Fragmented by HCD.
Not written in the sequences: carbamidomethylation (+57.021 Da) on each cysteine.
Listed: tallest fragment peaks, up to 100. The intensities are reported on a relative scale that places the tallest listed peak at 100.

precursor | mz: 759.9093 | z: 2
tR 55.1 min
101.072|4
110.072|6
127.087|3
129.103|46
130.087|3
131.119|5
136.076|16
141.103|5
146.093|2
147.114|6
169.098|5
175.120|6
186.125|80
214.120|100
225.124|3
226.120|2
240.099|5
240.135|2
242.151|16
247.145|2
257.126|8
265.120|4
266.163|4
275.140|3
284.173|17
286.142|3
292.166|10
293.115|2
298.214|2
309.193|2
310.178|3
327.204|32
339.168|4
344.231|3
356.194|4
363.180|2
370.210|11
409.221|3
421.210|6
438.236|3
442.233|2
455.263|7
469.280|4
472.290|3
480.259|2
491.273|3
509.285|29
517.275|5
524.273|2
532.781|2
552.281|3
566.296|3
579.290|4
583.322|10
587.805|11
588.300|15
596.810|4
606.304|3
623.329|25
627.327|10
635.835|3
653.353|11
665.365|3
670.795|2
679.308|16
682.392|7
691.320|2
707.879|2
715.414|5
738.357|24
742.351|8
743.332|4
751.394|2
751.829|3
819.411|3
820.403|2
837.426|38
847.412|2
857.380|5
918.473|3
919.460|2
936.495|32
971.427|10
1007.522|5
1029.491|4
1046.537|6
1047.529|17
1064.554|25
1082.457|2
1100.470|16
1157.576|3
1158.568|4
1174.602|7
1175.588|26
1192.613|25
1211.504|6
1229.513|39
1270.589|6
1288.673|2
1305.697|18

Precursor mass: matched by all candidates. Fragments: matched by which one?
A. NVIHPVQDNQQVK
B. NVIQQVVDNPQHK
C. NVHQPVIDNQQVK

B
b and y ions matched in the spectrum: 7 for A, 18 for B and 4 for C.

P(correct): 99%
Assigned peaks: [(101.07, "immonium Q"), (110.07, "immonium H"), (129.10, "y1-H2O"), (130.09, "y1-NH3"), (147.11, "y1"), (186.13, "a2"), (214.12, "b2"), (226.12, "internal PQ"), (242.15, "internal IQ"), (257.13, "internal QQ"), (266.16, "y2-H2O"), (284.17, "y2"), (309.19, "b3-H2O"), (310.18, "b3-NH3"), (327.20, "b3"), (356.19, "internal QQV"), (363.18, "internal PQH"), (370.21, "internal IQQ"), (438.24, "b4-NH3"), (442.23, "internal QVVD"), (455.26, "b4"), (469.28, "internal VIQQ"), (491.27, "y4-H2O"), (509.29, "y4"), (524.27, "y9-NH3^2"), (532.78, "y9^2"), (566.30, "b5-NH3"), (583.32, "b5"), (587.81, "y10-H2O^2"), (588.30, "y10-NH3^2"), (596.81, "y10^2"), (606.30, "y5-NH3"), (623.33, "y5"), (653.35, "y11^2"), (665.37, "b6-NH3"), (682.39, "b6"), (738.36, "y6"), (751.39, "precursor-NH3^2"), (819.41, "y7-H2O"), (820.40, "y7-NH3"), (837.43, "y7"), (919.46, "y8-NH3"), (936.50, "y8"), (1046.54, "y9-H2O"), (1047.53, "y9-NH3"), (1064.55, "y9"), (1174.60, "y10-H2O"), (1175.59, "y10-NH3"), (1192.61, "y10"), (1288.67, "y11-NH3"), (1305.70, "y11")]